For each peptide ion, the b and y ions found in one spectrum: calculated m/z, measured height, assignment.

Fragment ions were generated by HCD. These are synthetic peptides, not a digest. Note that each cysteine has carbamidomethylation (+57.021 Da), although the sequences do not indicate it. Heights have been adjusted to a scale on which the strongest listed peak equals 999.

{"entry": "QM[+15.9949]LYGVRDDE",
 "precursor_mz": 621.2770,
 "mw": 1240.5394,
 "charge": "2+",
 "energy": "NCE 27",
 "mz": [690.305,966.453,853.369,1094.494,534.215,276.101,547.750,633.284,483.730,389.185,708.339,148.060,427.188,490.237,557.248,1113.488],
 "i": [999,999,621,459,351,162,135,135,108,81,81,54,27,27,27,27],
 "ion": ["y(6)+","y(8)+","y(7)+","b(9)+","y(4)+","b(2)+","b(9)++","y(5)+","y(8)++","b(3)+","b(6)+","y(1)+","y(7)++","b(8)++","y(9)++","y(9)+"]}

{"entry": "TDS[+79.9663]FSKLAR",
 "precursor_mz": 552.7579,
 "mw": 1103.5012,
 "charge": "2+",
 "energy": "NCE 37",
 "mz": [574.367,721.436,359.240,487.335,175.119,246.156,217.082,361.221,287.687,244.171,384.080],
 "i": [999,539,529,450,340,300,140,90,70,30,30],
 "ion": ["y(5)+","y(6)+","y(3)+","y(4)+","y(1)+","y(2)+","b(2)+","y(6)++","y(5)++","y(4)++","b(3)+"]}

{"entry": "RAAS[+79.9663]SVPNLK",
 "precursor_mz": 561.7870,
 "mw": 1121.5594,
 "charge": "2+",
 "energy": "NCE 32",
 "mz": [471.293,147.113,260.197,863.377,570.361,652.281,976.461,374.240,299.183,228.146],
 "i": [999,759,440,370,240,130,130,110,80,40],
 "ion": ["y(4)+","y(1)+","y(2)+","b(8)+","y(5)+","b(6)+","b(9)+","y(3)+","b(3)+","b(2)+"]}

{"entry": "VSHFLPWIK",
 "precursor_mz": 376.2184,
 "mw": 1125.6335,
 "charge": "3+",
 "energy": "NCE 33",
 "mz": [543.329,324.167,147.113,272.168,260.197,446.276,471.235,803.481,470.774,584.319,656.413,514.290,341.190,187.108,162.587,236.121],
 "i": [999,909,759,739,729,440,260,180,160,100,90,80,30,20,10,10],
 "ion": ["y(4)+","b(3)+","y(1)+","y(4)++","y(2)+","y(3)+","b(4)+","y(6)+","y(7)++","b(5)+","y(5)+","y(8)++","b(6)++","b(2)+","b(3)++","b(4)++"]}

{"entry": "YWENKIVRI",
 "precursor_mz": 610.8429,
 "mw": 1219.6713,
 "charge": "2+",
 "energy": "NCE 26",
 "mz": [871.536,529.311,350.150,500.355,742.493,545.296,288.203,387.271,436.272,628.450],
 "i": [999,649,440,300,300,260,180,160,160,140],
 "ion": ["y(7)+","y(8)++","b(2)+","y(4)+","y(6)+","b(8)++","y(2)+","y(3)+","y(7)++","y(5)+"]}

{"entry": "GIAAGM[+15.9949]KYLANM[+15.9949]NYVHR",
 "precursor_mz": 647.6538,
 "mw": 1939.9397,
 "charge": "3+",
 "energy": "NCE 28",
 "mz": [885.924,171.113,850.406,242.150,814.887,815.392,411.246,567.280,688.353,312.178,175.119,475.219,574.310,1020.468,949.431,510.738,313.187,808.402,627.305,835.388,1133.552,418.198,765.858,992.523,712.859,786.377,370.208,1296.615,404.705,645.339,1106.566,344.680,461.247,496.765,553.787],
 "i": [999,782,734,710,662,578,349,349,349,313,301,301,241,217,180,156,144,144,132,132,120,108,108,108,96,96,84,72,36,36,36,24,24,24,24],
 "ion": ["y(15)++","b(2)+","y(14)++","b(3)+","y(13)++","b(15)++","y(3)+","y(9)++","y(5)+","y(2)+","y(1)+","y(7)++","y(4)+","y(8)+","y(7)+","y(8)++","b(4)+","b(8)+","b(12)++","y(6)+","y(9)+","y(6)++","b(14)++","b(10)+","y(11)++","y(12)++","b(5)+","y(10)+","b(8)++","b(7)+","b(11)+","y(5)++","b(9)++","b(10)++","b(11)++"]}